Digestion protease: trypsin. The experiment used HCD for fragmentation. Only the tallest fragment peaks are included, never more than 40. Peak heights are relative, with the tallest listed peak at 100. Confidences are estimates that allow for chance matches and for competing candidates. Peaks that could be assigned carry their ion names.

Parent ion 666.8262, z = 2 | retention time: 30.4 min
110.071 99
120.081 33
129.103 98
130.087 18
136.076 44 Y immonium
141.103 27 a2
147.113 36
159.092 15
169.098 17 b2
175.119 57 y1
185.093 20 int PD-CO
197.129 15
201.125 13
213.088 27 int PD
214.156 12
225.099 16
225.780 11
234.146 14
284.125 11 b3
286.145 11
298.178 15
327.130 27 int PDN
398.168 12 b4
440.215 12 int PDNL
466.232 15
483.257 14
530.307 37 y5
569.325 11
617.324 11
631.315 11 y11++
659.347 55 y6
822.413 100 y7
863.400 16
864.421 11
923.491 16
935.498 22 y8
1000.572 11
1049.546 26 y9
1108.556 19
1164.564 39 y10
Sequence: APDNLYEGGLQR
Match confidence: very likely, 90%
Modifications: none | Elemental formula: C57H89N17O20 | Calculated monoisotopic mass: 1331.6470 Da | Intensity explained: 51% | Cleavages seen: 8 of 11 | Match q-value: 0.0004 | Precursor neutral mass: 1331.638 Da | Order taken from the database: G8-Q11